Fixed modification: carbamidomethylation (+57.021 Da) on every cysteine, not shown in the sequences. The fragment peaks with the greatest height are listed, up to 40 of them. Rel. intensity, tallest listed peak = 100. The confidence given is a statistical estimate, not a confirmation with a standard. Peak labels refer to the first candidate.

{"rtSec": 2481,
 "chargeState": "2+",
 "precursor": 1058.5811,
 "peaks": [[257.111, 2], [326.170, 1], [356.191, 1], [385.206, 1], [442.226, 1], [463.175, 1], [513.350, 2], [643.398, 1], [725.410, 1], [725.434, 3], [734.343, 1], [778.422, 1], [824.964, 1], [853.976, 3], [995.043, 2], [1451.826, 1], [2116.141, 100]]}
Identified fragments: 513.35 y4; 725.43 y6; 1451.83 y14
Proposed peptide: GPWAGPVSAGAVILDPDRIPK
ID confidence: uncertain
Not ruled out: nothing close
Precursor neutral mass: 2115.148 Da

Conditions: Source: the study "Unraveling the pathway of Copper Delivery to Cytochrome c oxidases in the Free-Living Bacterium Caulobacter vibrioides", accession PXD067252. The material is from Caulobacter vibrioides NA1000. Sample details: strain: NA1000; material: whole cells. Protein digestion was performed with trypsin. Note that the instrument was timsTOF Pro.